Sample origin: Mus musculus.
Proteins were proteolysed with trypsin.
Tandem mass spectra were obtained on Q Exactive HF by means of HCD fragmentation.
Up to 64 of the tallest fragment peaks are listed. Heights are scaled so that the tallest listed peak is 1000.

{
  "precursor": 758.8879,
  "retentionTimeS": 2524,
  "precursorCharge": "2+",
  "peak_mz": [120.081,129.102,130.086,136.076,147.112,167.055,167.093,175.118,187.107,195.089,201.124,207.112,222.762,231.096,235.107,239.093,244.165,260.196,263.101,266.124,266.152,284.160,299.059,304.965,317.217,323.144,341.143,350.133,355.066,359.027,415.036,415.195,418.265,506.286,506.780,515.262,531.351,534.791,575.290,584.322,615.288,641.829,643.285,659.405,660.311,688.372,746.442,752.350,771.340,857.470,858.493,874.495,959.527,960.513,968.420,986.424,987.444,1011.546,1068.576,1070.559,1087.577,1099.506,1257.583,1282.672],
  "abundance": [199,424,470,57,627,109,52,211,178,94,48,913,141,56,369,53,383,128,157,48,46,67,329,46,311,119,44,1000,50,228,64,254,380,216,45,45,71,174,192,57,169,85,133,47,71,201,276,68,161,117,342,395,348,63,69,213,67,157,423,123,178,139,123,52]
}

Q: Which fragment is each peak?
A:
y1 +K 147.11
y2 +I 260.20
y3 +G 317.22
y4 +T 418.27
y5 +I 531.35
y6 +Q 659.41
y7 +S 746.44
y8 +Q 874.50
y9 +H 1011.55
y9^2+ 506.29
y10 +G 1068.58
y10^2+ 534.79
y11^2+ +V 584.32
y12 +D 1282.67
b2 +SF 235.11
b3 +D 350.13
b6 +VGH 643.29
b7 +Q 771.34
b9 +SQ 986.42
b10 +I 1099.51
b12 +TG 1257.58
y1-18 129.10
y1-17 130.09
y8-17 857.47
b9-18 968.42
a2 207.11
a6 615.29
internal GH-28 167.09
internal GH 195.09
internal FD 263.10
internal HQ 266.12
internal GHQ 323.14
immonium F 120.08

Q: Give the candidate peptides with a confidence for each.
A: SFDVGHQSQITGIK
Est. probability: 99%
Alternative assignments: -
Further peaks fit a co-eluting peptide: LSTEQTGLLNTGGAR (2+, m/z 759.40): y1 175.12, b2 201.12, y6 575.29, y7 688.37, y10 959.53, y11 1087.58